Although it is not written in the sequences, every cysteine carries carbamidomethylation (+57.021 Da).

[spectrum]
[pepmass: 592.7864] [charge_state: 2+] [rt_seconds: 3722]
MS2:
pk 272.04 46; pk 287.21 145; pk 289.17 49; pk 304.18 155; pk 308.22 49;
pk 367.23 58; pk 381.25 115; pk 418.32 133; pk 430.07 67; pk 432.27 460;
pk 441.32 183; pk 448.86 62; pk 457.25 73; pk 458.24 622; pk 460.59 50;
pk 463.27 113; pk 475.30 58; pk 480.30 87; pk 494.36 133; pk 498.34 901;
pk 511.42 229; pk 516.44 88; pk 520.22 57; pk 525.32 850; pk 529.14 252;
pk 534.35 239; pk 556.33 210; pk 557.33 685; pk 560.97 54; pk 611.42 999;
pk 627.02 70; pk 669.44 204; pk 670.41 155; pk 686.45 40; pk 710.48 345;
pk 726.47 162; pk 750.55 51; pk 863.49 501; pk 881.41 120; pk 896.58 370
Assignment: QCWVLGHWV
Confidence in the match: 0.99
Formula: C56H77N15O12S
Calculated mass: 1183.5597 Da
Error: -1.2 ppm
Share of listed intensity explained: 70%
Bond coverage: 8 of 8
Precursor neutral mass: 1183.558 Da
Residues the ladder does not order: none
Ion assignments:
304.18 → y(2)
441.32 → y(3)
498.34 → y(4)
611.42 → y(5)
710.48 → y(6)
896.58 → y(7)
448.86 → y(7)^2
529.14 → y(8)^2
289.17 → b(2)
475.30 → b(3)
881.41 → b(7)
534.35 → b(8)^2
287.21 → y(2)-NH3
480.30 → y(4)-H2O
272.04 → b(2)-NH3
457.25 → b(3)-H2O
458.24 → b(3)-NH3
556.33 → b(4)-H2O
557.33 → b(4)-NH3
669.44 → b(5)-H2O
726.47 → b(6)-H2O
863.49 → b(7)-H2O

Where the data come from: The biological source of the sample is Rattus norvegicus. The study characterises AMPA receptor complexes containing the auxiliary subunit GSG1L in rat brain. GSG1L-containing complexes were affinity purified from solubilized brain membranes of wild-type rats with three anti-GSG1L antibodies, with GSG1L knockout brain as negative control, and co-purified proteins were quantified by LC-MS/MS. Affinity purification from solubilized rat brain membranes; SDS-PAGE, silver stain, lanes cut in two, in-gel trypsin digestion; nano-LC C18 reversed phase, Orbitrap Elite, positive ESI, CID top-10 data-dependent acquisition. Recorded for this sample: material: brain membranes; extract: affinity purified protein complexes, in-gel tryptic digest. The protease used was trypsin. Spectrometer: LTQ Orbitrap Elite. The fragment scans are low resolution (about ±0.5 m/z).